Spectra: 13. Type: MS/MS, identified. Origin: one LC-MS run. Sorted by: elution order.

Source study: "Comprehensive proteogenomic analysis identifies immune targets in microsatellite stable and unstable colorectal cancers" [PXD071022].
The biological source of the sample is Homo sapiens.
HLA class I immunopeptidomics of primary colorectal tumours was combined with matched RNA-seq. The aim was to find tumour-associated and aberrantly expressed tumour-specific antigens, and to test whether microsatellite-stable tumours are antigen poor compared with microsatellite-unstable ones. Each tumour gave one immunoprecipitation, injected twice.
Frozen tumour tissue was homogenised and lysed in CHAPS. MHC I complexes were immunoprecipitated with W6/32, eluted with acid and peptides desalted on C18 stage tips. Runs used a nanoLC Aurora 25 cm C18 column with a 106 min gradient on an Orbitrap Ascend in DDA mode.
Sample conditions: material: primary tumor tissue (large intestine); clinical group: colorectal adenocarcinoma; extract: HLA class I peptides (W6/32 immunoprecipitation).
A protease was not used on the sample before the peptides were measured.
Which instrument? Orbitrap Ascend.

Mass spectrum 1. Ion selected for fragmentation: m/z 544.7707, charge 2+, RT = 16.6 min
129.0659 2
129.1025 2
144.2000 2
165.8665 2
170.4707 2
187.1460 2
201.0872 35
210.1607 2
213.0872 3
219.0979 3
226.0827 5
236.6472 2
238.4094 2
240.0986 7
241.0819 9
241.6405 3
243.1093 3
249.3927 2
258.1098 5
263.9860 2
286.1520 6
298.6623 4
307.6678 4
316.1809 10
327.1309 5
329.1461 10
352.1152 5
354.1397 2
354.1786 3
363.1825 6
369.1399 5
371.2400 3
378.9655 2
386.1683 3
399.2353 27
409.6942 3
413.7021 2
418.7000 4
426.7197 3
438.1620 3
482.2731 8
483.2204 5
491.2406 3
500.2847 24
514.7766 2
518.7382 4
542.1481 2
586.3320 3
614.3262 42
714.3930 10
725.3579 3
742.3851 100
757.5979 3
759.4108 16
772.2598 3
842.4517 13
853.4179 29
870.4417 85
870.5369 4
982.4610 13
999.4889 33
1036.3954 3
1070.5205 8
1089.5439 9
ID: RELTNQQEA
Reliability: very strong, 99%
Error: +1.0 ppm | Bonds covered: 7 of 8 | Protein's organism: Homo sapiens
Marked peaks: y2-H2O at 201.0872, y2 at 219.0979, QE-H2O internal at 240.0986, b4-H2O(2+) at 241.6405, NQ internal at 243.1093, QE internal at 258.1098, b2 at 286.1520, b5-H2O(2+) at 298.6623, b5(2+) at 307.6678, y3-H2O at 329.1461, b6-NH3(2+) at 363.1825, a3 at 371.2400, QQE internal at 386.1683, b3 at 399.2353, b7-H2O(2+) at 426.7197, b4-H2O at 482.2731, b8-H2O(2+) at 491.2406, b4 at 500.2847, a5 at 586.3320, b5 at 614.3262, a6 at 714.3930, b6-NH3 at 725.3579, b6 at 742.3851, a7 at 842.4517, b7-NH3 at 853.4179, b7 at 870.4417, b8-NH3 at 982.4610, b8 at 999.4889

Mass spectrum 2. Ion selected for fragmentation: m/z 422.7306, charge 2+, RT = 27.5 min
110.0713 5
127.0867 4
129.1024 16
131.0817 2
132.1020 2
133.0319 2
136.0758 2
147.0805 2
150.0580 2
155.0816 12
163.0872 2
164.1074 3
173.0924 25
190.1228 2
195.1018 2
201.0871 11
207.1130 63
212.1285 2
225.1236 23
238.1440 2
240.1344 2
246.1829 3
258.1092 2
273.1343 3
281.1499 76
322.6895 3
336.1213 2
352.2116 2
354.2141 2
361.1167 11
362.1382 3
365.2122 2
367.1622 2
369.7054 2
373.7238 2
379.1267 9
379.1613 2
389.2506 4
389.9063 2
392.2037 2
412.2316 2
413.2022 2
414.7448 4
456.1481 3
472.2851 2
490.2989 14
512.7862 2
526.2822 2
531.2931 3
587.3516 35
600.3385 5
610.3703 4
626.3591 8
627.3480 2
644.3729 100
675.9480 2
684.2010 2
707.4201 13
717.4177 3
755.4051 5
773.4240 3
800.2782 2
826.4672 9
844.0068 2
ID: AEGPTRTL
Reliability: very strong, 99%
Error: +1.9 ppm | Bonds covered: 5 of 7 | Protein's organism: Homo sapiens
Marked peaks: y1 at 132.1020, a2 at 173.0924, b2 at 201.0871, b3 at 258.1092, y6(2+) at 322.6895, y3 at 389.2506, GPTR internal at 412.2316, y4-H2O at 472.2851, y4 at 490.2989, y5 at 587.3516, y6-H2O at 626.3591, y6-NH3 at 627.3480, y6 at 644.3729, y7-H2O at 755.4051

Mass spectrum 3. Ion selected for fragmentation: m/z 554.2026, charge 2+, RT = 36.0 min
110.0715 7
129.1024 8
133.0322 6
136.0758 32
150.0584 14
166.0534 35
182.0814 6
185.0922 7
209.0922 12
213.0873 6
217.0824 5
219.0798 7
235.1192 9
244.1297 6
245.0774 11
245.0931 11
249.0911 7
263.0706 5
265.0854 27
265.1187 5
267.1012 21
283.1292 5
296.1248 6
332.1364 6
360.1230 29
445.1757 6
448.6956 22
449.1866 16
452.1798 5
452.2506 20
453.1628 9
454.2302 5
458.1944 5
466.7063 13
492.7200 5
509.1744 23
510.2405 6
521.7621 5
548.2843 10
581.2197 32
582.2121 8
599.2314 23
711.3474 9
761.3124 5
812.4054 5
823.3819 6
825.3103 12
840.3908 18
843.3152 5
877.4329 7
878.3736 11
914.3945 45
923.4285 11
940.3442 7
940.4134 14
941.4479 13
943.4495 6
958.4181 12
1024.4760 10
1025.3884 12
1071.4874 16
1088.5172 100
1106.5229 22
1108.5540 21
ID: QPDEEPM[Oxidation]DM
Reliability: strong, 90%
Error: +0.9 ppm | Bonds covered: 3 of 8 | Protein's organism: Homo sapiens
Marked peaks: y1 at 150.0584, b2-NH3 at 209.0922, y2 at 265.0854, PM[Oxidation]D internal at 360.1230, y4-CH4SO at 445.1757, b4-H2O at 452.1798, b4-NH3 at 453.1628, y4 at 509.1744, b5-H2O at 581.2197, b5 at 599.2314, b7-H2O at 825.3103, b7 at 843.3152, b8-H2O at 940.3442

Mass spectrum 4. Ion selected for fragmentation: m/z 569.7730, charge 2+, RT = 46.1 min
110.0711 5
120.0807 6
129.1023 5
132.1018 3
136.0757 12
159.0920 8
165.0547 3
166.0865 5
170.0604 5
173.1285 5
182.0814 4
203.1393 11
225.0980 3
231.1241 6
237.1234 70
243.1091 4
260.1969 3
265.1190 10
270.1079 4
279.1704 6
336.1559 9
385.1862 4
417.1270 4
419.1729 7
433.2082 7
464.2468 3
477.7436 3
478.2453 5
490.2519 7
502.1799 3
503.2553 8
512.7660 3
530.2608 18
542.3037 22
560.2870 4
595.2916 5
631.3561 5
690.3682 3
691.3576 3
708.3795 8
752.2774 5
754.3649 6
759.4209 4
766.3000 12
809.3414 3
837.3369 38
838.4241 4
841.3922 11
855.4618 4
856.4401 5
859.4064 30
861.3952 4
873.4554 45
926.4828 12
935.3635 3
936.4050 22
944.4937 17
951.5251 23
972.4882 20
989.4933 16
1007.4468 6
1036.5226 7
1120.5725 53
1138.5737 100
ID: HPESGEEAVAL
Reliability: strong, 90%
Error: +1.1 ppm | Bonds covered: 4 of 10
Marked peaks: imm H at 110.0711, y1 at 132.1018, y2 at 203.1393, b8(2+) at 419.1729, b7 at 766.3000, a8 at 809.3414, b8 at 837.3369, b9 at 936.4050, b10 at 1007.4468
Apparently also in the isolation window: TYNQKHSLF, charge 2, m/z 569.29; its peaks: y1 at 166.0865, b2 at 265.1190, y2 at 279.1704, y5 at 631.3561, b7 at 859.4064, y7 at 873.4554, b8 at 972.4882, y8 at 1036.5226

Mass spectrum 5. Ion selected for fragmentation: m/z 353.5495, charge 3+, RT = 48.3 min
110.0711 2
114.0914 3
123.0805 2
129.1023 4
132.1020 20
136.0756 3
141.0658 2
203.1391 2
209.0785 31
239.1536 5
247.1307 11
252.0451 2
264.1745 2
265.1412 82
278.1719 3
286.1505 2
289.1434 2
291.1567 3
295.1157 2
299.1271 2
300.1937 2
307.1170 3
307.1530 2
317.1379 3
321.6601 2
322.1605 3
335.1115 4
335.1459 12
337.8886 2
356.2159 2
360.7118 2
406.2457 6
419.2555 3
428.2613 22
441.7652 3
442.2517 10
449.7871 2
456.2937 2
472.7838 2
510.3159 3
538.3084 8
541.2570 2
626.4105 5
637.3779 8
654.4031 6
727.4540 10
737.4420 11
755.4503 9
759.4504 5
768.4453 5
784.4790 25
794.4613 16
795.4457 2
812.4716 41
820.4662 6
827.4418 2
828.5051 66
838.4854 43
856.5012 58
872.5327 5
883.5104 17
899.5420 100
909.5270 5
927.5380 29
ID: RERLVTTAL
Reliability: very strong, 99%
Error: +2.1 ppm | Bonds covered: 7 of 8 | Protein's organism: Homo sapiens
Marked peaks: y1-H2O at 114.0914, y1 at 132.1020, y2 at 203.1391, b4(2+) at 278.1719, b2 at 286.1505, b3 at 442.2517, b4-NH3 at 538.3084, a5 at 626.4105, b5-NH3 at 637.3779, b5 at 654.4031, a6 at 727.4540, b6-H2O at 737.4420, b6 at 755.4503, a7 at 828.5051, b7-H2O at 838.4854, b7 at 856.5012, a8 at 899.5420, b8-H2O at 909.5270, b8 at 927.5380

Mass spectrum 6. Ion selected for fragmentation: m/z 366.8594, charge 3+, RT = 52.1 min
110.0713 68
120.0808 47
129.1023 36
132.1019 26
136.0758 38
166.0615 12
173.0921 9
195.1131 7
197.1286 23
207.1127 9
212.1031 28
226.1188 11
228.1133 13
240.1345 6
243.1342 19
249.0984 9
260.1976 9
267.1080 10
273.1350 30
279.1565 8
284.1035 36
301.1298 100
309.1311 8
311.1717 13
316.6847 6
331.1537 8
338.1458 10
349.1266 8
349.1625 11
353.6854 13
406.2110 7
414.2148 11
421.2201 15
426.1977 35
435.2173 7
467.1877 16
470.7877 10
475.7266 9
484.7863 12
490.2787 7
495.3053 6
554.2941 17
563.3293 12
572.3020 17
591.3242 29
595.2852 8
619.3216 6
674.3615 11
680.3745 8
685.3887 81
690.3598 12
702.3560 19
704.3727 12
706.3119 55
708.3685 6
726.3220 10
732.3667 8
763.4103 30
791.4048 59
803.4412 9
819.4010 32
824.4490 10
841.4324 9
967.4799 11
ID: AEHEKLMQL
Reliability: very strong, 99%
Error: +2.2 ppm | Bonds covered: 5 of 8 | Protein's organism: Homo sapiens
Marked peaks: imm H at 110.0713, y1 at 132.1019, a2 at 173.0921, y2-NH3 at 243.1342, b3 at 338.1458, b4 at 467.1877, b8-NH3(2+) at 475.7266, b5 at 595.2852, a6 at 680.3745, b6-H2O at 690.3598, b6 at 708.3685

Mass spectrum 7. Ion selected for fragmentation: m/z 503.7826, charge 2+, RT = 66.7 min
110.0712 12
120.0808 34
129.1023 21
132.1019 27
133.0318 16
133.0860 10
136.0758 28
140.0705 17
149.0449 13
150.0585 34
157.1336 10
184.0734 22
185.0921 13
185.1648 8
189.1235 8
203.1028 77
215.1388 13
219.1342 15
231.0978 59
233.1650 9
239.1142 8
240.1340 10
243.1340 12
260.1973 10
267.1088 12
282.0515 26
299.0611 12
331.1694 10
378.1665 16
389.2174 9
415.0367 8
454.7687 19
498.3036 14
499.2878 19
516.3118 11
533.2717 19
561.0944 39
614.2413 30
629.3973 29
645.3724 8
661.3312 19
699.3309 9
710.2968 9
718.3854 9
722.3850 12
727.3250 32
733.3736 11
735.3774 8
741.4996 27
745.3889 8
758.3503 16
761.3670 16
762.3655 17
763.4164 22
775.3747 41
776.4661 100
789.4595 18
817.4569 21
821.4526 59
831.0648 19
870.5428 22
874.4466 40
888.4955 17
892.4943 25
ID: TEFLQQKL
Reliability: very strong, 99%
Error: +1.1 ppm | Bonds covered: 5 of 7 | Protein's organism: Homo sapiens
Marked peaks: imm F at 120.0808, y1 at 132.1019, a2 at 203.1028, b2 at 231.0978, y2 at 260.1973, b3 at 378.1665, FLQ internal at 389.2174, y4-H2O at 498.3036, y4-NH3 at 499.2878, y4 at 516.3118, y5 at 629.3973, y6 at 776.4661
Apparently also in the isolation window: KDAAFQNVL, charge 2, m/z 503.27; its peaks: b5 at 533.2717, b6 at 661.3312, b7 at 775.3747, b8 at 874.4466

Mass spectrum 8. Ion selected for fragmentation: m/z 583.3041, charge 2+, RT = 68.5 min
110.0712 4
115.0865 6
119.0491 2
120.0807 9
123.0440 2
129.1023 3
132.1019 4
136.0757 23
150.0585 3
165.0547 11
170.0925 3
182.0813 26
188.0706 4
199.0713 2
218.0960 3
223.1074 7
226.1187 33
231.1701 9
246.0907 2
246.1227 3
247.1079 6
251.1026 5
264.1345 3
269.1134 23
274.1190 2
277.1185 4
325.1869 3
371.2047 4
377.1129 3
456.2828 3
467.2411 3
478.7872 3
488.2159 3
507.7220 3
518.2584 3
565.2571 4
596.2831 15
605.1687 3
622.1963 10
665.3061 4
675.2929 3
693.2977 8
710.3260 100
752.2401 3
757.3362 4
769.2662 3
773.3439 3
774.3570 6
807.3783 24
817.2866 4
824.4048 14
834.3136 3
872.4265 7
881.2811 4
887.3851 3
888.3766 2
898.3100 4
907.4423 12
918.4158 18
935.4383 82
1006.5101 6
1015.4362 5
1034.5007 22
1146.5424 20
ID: RYFENPQVI
Reliability: very strong, 99%
Error: +0.8 ppm | Bonds covered: 6 of 8 | Protein's organism: Homo sapiens
Marked peaks: imm F at 120.0807, y1 at 132.1019, imm Y at 136.0757, PQ internal at 226.1187, y2 at 231.1701, FE internal at 277.1185, PQV internal at 325.1869, y4 at 456.2828, b3 at 467.2411, FENP internal at 488.2159, b4 at 596.2831, b5-NH3 at 693.2977, b5 at 710.3260, b6 at 807.3783, a7 at 907.4423, b7-NH3 at 918.4158, b7 at 935.4383, a8 at 1006.5101, b8 at 1034.5007

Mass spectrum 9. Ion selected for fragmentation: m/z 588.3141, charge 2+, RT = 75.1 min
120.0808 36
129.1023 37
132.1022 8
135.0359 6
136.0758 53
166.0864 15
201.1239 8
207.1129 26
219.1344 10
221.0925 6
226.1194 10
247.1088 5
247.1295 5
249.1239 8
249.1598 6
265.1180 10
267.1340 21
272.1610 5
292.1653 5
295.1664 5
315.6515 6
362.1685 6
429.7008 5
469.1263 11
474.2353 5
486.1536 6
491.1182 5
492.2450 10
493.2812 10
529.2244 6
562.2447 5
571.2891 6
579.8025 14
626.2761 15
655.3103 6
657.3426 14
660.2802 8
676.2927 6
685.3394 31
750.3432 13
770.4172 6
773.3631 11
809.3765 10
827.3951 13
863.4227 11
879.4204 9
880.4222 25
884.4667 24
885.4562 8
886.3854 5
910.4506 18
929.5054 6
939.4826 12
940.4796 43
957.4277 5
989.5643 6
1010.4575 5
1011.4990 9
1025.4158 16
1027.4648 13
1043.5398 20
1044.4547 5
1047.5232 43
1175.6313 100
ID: KYNIFRSTF
Reliability: very strong, 99%
Error: +0.1 ppm | Bonds covered: 6 of 8 | Protein's organism: Homo sapiens
Marked peaks: imm F at 120.0808, imm Y at 136.0758, y1 at 166.0864, y2-H2O at 249.1239, y2 at 267.1340, b2 at 292.1653, precursor-NH3(2+) at 579.8025, y5 at 657.3426, y6 at 770.4172, y7 at 884.4667, y8 at 1047.5232
Apparently also in the isolation window: KYMVYPQTF, charge 2, m/z 588.79; its peaks: y4 at 492.2450, y5 at 655.3103, b5 at 685.3394, b7 at 910.4506, b8 at 1011.4990

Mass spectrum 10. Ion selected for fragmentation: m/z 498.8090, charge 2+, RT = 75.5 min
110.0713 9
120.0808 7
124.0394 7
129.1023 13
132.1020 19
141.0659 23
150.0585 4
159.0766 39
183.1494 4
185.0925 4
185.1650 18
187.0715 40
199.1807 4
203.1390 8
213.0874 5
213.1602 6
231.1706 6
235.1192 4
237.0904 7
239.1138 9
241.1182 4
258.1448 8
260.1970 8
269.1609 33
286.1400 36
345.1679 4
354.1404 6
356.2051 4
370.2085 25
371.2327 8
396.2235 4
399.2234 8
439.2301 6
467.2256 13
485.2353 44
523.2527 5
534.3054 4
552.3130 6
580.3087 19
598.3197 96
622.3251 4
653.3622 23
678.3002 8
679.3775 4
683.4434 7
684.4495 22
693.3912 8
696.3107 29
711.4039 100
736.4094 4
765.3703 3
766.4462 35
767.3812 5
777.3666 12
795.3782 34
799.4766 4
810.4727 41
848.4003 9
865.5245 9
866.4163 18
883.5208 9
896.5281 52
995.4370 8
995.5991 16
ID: KEIPGGALVL
Reliability: strong, 90%
Error: +1.9 ppm | Bonds covered: 5 of 9 | Protein's organism: Homo sapiens
Marked peaks: y1 at 132.1020, y2-H2O at 213.1602, y2 at 231.1706, b2-NH3 at 241.1182, b2 at 258.1448, b3 at 371.2327, b7 at 653.3622, b8 at 766.4462
Apparently also in the isolation window: GEVLIDTHL, charge 2, m/z 498.77; its peaks: b2 at 187.0715, y2 at 269.1609, b3 at 286.1400, y3 at 370.2085, b4 at 399.2234, y4 at 485.2353, y5 at 598.3197, y6 at 711.4039, y7 at 810.4727

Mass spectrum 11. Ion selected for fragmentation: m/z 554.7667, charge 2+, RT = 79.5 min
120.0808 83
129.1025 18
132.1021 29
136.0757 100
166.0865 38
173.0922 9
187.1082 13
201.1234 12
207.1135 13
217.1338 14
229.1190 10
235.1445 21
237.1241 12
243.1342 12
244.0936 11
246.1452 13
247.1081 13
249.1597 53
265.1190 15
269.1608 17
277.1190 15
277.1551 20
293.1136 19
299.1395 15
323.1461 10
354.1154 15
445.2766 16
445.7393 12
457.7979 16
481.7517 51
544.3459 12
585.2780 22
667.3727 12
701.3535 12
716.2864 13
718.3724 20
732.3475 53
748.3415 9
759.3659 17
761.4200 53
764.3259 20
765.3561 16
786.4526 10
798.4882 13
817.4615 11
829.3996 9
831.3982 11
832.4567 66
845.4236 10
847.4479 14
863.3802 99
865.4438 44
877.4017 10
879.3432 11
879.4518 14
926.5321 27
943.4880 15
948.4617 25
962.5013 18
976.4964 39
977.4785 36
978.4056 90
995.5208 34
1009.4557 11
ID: VYGHQFMNL
Reliability: very strong, 99%
Error: +1.5 ppm | Bonds covered: 5 of 8 | Protein's organism: Homo sapiens
Marked peaks: imm F at 120.0808, y1 at 132.1021, imm Y at 136.0757, y2-NH3 at 229.1190, a2 at 235.1445, y2 at 246.1452, GHQ internal at 323.1461, b5 at 585.2780, b6 at 732.3475, b7 at 863.3802, y8 at 1009.4557

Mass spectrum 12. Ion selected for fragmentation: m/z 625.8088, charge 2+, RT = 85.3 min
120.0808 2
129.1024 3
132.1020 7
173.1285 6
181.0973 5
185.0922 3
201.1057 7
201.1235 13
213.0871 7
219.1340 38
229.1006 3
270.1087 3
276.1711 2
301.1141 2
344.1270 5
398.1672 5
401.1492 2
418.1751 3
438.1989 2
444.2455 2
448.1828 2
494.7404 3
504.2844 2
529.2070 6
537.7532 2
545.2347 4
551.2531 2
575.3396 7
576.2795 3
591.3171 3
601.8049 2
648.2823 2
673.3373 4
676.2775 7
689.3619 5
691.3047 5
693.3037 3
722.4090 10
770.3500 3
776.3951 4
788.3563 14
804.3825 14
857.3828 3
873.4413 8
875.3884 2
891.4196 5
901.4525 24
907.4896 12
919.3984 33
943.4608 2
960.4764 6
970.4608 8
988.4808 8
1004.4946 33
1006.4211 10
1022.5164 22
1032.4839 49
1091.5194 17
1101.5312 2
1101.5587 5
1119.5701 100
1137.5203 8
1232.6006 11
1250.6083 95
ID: MPDGQFKDISL
Reliability: very strong, 99%
Error: +1.4 ppm | Bonds covered: 9 of 10 | Protein's organism: Homo sapiens
Marked peaks: imm F at 120.0808, y1 at 132.1020, PD-CO internal at 185.0922, a2 at 201.1057, y2-H2O at 201.1235, PD internal at 213.0871, y2 at 219.1340, b2 at 229.1006, PDG internal at 270.1087, FK internal at 276.1711, DGQ internal at 301.1141, b3 at 344.1270, PDGQ internal at 398.1672, b4 at 401.1492, KDIS internal at 444.2455, DGQF internal at 448.1828, FKDI internal at 504.2844, b5 at 529.2070, PDGQF internal at 545.2347, b10-H2O(2+) at 551.2531, y5 at 575.3396, a6 at 648.2823, b6 at 676.2775, y6 at 722.4090, y8 at 907.4896, b8 at 919.3984, a9 at 1004.4946, y9 at 1022.5164, b9 at 1032.4839, y10-H2O at 1101.5587, y10 at 1119.5701, precursor at 1250.6083

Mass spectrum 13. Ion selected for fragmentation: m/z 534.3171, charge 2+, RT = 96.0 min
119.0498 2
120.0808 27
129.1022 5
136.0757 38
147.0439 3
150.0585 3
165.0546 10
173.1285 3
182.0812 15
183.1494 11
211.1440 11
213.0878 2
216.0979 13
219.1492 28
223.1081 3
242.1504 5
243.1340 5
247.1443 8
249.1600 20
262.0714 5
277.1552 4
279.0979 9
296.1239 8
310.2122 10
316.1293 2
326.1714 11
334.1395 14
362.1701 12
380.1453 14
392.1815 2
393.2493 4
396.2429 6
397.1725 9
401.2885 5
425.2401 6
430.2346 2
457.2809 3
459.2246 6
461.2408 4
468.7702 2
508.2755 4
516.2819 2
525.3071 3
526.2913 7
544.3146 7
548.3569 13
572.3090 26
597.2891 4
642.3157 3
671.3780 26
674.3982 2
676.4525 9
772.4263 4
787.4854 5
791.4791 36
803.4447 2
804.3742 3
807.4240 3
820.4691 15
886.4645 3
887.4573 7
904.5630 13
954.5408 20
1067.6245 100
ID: YLDKFIRL
Reliability: very strong, 99%
Error: +2.0 ppm | Bonds covered: 6 of 7 | Protein's organism: Homo sapiens
Marked peaks: imm F at 120.0808, imm Y at 136.0757, a2 at 249.1600, b2 at 277.1552, b3 at 392.1815, y6(2+) at 396.2429, y3 at 401.2885, b7(2+) at 468.7702, precursor-H2O(2+) at 525.3071, y4 at 548.3569, y5 at 676.4525, y6 at 791.4791, y7 at 904.5630, precursor at 1067.6245
Apparently also in the isolation window: FVDPLVTNY, charge 2, m/z 534.28; its peaks: y1 at 182.0812, b2 at 247.1443, y2 at 296.1239, b3 at 362.1701, y3 at 397.1725, b4 at 459.2246, b5 at 572.3090, b6 at 671.3780, b7 at 772.4263, b8 at 886.4645